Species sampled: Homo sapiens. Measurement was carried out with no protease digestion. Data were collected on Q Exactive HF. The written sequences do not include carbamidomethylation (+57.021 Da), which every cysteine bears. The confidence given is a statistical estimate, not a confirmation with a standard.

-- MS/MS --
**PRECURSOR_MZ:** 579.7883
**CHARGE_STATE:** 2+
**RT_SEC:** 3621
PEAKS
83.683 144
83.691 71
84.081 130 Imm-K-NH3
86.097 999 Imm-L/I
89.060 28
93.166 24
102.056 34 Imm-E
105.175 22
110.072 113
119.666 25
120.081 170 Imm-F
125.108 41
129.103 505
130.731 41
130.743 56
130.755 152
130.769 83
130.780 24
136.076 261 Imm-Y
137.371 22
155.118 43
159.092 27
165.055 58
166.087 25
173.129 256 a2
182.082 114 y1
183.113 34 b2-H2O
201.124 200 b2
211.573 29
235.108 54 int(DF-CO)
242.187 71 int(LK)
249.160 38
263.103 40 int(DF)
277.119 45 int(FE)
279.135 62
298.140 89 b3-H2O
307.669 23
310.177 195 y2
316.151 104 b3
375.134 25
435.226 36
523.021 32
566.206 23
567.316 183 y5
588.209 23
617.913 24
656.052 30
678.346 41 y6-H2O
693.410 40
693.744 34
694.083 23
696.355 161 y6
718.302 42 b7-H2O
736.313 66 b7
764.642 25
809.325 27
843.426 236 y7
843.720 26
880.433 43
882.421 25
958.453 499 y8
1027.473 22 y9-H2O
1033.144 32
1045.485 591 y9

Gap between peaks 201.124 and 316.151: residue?
Here the gap is 115.027, a match for aspartate (D) with its residue mass of 115.027.

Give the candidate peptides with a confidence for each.
1. LSDFESGLKY	very strong